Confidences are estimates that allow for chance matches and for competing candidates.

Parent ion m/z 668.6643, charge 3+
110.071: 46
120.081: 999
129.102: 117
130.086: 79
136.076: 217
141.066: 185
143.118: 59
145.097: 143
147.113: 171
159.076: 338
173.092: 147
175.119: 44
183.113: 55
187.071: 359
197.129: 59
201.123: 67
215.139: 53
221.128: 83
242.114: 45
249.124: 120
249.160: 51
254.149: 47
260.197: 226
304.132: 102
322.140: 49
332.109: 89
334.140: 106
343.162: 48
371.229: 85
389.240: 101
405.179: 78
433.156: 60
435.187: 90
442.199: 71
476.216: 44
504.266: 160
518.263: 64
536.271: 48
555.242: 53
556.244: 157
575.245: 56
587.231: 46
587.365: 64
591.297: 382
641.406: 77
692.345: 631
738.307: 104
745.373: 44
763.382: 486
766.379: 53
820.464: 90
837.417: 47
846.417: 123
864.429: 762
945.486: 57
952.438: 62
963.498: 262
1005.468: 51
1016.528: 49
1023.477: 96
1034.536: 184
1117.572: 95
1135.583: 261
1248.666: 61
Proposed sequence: GEFTGTYITAVTATSN[+0.9840]EIK (0.99)
Elemental formula: C88H138N20O33
Theoretical neutral mass: 2002.9735 Da
Intensity explained: 83%
Protein match: Avidin (AVD, P02701)
Protein positions: 51-69
Taxon: Gallus gallus
Measured neutral mass: 2002.971 Da
Fragment assignments:
immonium F	120.08
y8	864.43
y6	692.35
y7	763.38
y5	591.30
b2	187.07
a2	159.08
y9	963.50
y11	1135.58
y2	260.20
immonium Y	136.08
y10	1034.54
y1	147.11
y4	504.27
TA internal	173.09
TA-CO internal	145.10
y8-H2O	846.42
FT internal	249.12
y1-H2O	129.10
b3	334.14
b7-H2O	738.31
y3	389.24
b10-H2O	1023.48
y11-H2O	1117.57
b4	435.19
SN[+0.9840]E internal	332.11
y3-H2O	371.23
FT-CO internal	221.13
y1-NH3	130.09
VT internal	201.12
b9-H2O	952.44
y12	1248.67
TSN[+0.9840]E internal	433.16
IT-H2O internal	197.13
y9-H2O	945.49
b6-H2O	575.25
VT-H2O internal	183.11
IT internal	215.14
y10-H2O	1016.53
GTY internal	322.14
y7-H2O	745.37

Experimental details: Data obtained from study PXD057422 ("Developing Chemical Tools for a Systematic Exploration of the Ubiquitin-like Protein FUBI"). The material is from Homo sapiens. Sample details: strain: HEK293T; material: cell lysate pulldown; extract: neutravidin affinity pulldown. Proteins were proteolysed with trypsin. Instrument for these spectra: Orbitrap Exploris 480. The peak lists were processed by MaxQuant, which moves fragments of known charge to their 1+ m/z.